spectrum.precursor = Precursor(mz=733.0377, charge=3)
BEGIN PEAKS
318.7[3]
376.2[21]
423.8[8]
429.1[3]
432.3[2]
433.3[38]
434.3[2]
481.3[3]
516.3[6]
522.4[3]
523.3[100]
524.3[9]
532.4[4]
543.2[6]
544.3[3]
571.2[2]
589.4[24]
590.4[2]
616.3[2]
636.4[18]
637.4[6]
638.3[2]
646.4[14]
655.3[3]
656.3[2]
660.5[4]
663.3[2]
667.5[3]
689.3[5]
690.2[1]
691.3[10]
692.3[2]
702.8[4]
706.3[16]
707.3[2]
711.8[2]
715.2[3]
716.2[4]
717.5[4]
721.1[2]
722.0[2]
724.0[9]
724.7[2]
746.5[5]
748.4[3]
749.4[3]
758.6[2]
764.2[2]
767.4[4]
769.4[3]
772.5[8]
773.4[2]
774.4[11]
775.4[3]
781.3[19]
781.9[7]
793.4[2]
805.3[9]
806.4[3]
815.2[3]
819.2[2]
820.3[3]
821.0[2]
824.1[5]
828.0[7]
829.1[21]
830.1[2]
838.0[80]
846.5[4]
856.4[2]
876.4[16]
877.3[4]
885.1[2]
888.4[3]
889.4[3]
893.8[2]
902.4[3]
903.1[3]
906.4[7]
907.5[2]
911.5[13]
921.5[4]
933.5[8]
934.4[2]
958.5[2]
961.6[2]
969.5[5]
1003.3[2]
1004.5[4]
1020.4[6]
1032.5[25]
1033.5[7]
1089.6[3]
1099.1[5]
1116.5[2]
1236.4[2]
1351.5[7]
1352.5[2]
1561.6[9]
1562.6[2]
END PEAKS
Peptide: NDQANYSLNTDDPLIFK[TMT6plex] - 0.99
Modified residues: a TMT 6/10/11-plex tag on K17; Molecular formula: C94[13C]4H150N23[15N]O33; Monoisotopic mass: 2196.0902 Da; Backbone bonds with an ion: 11 of 16; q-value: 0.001; Protein match: Adenosine deaminase (ADA, P00813); Residues: 285-301; Protein's organism: Homo sapiens; Precursor neutral mass: 2196.091 Da; Residues the ladder does not order: N1-A4, T10-D11, P13-L14
Annotation:
ion	m/z
y_1	376.2
y_2	523.3
y_3	636.4
y_3++	318.7
y_5	846.5
y_5++	423.8
y_6	961.6
y_6++	481.3
y_8++	589.4
y_9++	646.4
y_11++	746.5
y_12++	828.0
y_13++	885.1
b_4	429.1
b_5	543.2
b_6	706.3
b_7	793.4
b_8	906.4
b_9	1020.4
b_11	1236.4
b_12	1351.5
b_14	1561.6
b_14++	781.3
b_15++	838.0
b_6-NH3	689.3
b_8-H2O	888.4
b_8-NH3	889.4
b_15-H2O++	829.1
y_13-NH3++ or y_13-H2O++	876.4
b_16++ or y_14-H2O++	911.5
y_2 isotope	524.3
b_6-NH3 isotope	690.2
b_6 isotope	707.3
b_8 isotope	907.5
b_12 isotope	1352.5
b_14 isotope	1562.6

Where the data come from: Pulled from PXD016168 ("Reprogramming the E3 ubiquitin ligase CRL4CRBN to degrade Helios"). Material from Homo sapiens was analysed. Conditions of this sample: run type: fraction series; strain: Jurkat; material: cells; health: T-cell acute lymphoblastic leukemia cell line; time: 4 hours; tmt channels: vehicle (DMSO) x3, ALV1 1 µM, ALV2 1 µM; fraction: 5. The proteins underwent trypsin digestion. The measurements used Orbitrap Fusion Lumos as the mass spectrometer and CID for fragmentation. Expect fragment mass errors of up to 0.5 m/z.